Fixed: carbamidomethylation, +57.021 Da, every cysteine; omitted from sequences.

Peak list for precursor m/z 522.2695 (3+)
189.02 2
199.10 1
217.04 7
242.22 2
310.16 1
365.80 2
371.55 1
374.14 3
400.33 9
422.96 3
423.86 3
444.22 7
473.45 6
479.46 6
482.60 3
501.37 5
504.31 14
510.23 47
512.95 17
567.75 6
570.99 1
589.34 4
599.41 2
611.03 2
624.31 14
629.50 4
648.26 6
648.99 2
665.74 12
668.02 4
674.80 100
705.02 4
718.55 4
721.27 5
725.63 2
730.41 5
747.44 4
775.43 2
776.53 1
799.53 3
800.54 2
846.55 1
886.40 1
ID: SETIR[+10.0083]PELSNASDK[+8.0142]
Estimated confidence: moderate, 80%
Next best: another sequence or form, very weak, 20%
Observed mass: 1563.787 Da
Ions assigned: 674.80: y(12)²⁺, 624.31: y(11)²⁺, 665.74: y(12)-H2O²⁺, 217.04: b(2), 567.75: y(10)²⁺, 648.26: b(12)²⁺, 189.02: a(2)

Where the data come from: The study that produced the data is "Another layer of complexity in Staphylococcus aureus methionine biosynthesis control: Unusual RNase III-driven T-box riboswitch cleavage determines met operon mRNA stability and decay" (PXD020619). Material from Staphylococcus aureus subsp. aureus str. Newman was analysed. Recorded for this sample: strain: Newman; material: cells; medium: chemically defined medium without methionine; treatment: methionine addition after methionine deprivation; dose: 10 mM methionine. The digesting enzyme was trypsin. MS2 resolution: low (0.5 m/z tolerance).